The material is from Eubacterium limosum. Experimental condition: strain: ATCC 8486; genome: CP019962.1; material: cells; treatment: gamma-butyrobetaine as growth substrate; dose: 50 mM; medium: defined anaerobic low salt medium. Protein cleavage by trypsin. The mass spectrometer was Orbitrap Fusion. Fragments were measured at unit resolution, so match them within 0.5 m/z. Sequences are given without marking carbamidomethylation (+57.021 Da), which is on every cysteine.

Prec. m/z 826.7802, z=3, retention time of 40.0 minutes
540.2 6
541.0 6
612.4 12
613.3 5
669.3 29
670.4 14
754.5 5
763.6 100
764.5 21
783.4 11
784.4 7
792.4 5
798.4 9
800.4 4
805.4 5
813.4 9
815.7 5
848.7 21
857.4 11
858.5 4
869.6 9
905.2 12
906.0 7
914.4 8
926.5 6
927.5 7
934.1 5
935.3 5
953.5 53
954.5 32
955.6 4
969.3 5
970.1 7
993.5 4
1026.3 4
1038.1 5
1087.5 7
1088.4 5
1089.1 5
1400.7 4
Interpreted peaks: y5+ at 612.4 | y6+ at 669.3 | y7+ at 798.4 | y8+ at 869.6 | y10++ at 540.2 | y14++ at 763.6 | y16++ at 848.7 | y17++ at 905.2 | y19++ at 1026.3 | b8+ at 783.4 | b10+ at 953.5 | b16++ at 805.4 | b19++ at 934.1 | y14-H2O++ at 754.5 | y5+ 13C at 613.3 | b8+ 13C at 784.4 | b10+ 13C at 954.5
Suggested sequence: AGADLIELGIPFSDPIAEGPVIQR [90%]
Chemical formula: C112H180N28O35
Theoretical neutral mass: 2477.3166 Da
Share of listed intensity explained: 68%
Bond coverage: 9 of 23
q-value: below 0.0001
Order not shown by the fragments: A1-L5, I6-E7, G9-I10, P11-D14, P15-I16, P20-R24